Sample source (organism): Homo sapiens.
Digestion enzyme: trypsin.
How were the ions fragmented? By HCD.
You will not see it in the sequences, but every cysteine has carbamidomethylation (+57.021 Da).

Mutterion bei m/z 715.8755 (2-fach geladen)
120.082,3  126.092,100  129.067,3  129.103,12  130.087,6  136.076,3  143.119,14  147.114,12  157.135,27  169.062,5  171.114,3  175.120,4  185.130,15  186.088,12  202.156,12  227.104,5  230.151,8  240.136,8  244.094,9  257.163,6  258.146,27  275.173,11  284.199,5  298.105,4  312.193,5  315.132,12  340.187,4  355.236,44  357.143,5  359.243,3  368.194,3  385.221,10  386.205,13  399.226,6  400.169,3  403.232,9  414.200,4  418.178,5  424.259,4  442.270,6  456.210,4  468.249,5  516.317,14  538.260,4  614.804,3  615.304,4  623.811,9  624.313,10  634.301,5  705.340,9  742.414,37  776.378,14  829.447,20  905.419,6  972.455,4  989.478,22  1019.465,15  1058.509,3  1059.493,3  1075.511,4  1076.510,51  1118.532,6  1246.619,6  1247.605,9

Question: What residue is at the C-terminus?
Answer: K = lysine.

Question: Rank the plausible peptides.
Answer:
1. ALK(+42.01)SCSPELQQK, 95%

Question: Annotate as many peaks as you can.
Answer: 126.09: imm(K(ac)-NH3), 1076.51: y9, 355.24: b3, 742.41: y6, 258.15: y2-NH3, 157.14: a2, 989.48: y8, 829.45: y7, 185.13: b2, 143.12: imm(K(ac)), 516.32: y4, 386.21: y3-NH3, 129.10: y1-H2O, 147.11: y1, 275.17: y2, 385.22: y3-H2O, 624.31: y10++ M+1, 623.81: y10++, 403.23: y3, 442.27: b4, 257.16: y2-H2O, 130.09: y1-NH3, 1246.62: y10, 468.25: PELQ internal, 634.30: b11-NH3++, 227.10: PE internal, 284.20: LK(+42.01) internal, 418.18: K(+42.01)SC internal, 340.19: PEL internal, 972.46: y8-NH3, 424.26: b4-H2O, 615.30: y10-NH3++, 1058.51: y9-H2O, 400.17: K(+42.01)SC-H2O internal, 614.80: y10-H2O++, 1059.49: y9-NH3
Likely co-fragmented peptide: GQEVNEAACDIAR (2+, m/z 716.83): 175.12: y1, 186.09: b2, 315.13: b3, 359.24: y3, 414.20: b4, 705.34: y6, 776.38: y7, 905.42: y8, 1019.47: y9, 1118.53: y10